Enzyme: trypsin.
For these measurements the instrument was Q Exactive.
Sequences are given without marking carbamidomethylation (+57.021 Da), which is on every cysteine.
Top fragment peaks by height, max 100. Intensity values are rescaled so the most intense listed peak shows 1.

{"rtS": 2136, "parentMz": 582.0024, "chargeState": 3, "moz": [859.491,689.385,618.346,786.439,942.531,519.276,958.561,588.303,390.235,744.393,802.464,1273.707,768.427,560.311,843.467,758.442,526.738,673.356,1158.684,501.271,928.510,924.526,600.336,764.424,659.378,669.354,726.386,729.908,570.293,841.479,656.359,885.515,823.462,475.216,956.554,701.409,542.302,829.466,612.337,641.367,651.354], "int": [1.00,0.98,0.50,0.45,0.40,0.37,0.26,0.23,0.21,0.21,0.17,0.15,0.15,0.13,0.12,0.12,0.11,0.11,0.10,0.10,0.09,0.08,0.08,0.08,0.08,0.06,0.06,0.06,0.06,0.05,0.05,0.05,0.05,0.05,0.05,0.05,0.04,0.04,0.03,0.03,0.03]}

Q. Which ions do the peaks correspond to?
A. 390.235 [y4], 519.276 [y5], 618.346 [y6], 689.385 [y7], 802.464 [y8], 859.491 [y9], 958.561 [y10], 1158.684 [y12], 1273.707 [y13], 701.409 [y14^2], 729.908 [y15^2], 673.356 [b7], 786.439 [b8], 885.515 [b9], 942.531 [b10], 501.271 [y5-H2O], 600.336 [y6-H2O], 841.479 [y9-H2O], 764.424 [y16-H2O^2], 768.427 [b8-H2O], 924.526 [b10-H2O], 758.442 [a8]

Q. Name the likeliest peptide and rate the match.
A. VVSGKDSLVGLAVEAATK [99%]

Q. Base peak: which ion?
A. m/z: 859.491 | Ion: y9 | Description: the last 9 residues (GLAVEAATK), charge 1+

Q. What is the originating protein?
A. Beta-ketoacyl-[acyl-carrier-protein] synthase III, chloroplastic (At1g62640, P49243), residues 111 to 128 (other genes whose proteins hold it: 2).

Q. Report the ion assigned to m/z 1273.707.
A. The peak at m/z 1273.707 belongs to y13, i.e. the last 13 residues (DSLVGLAVEAATK), charge 1+.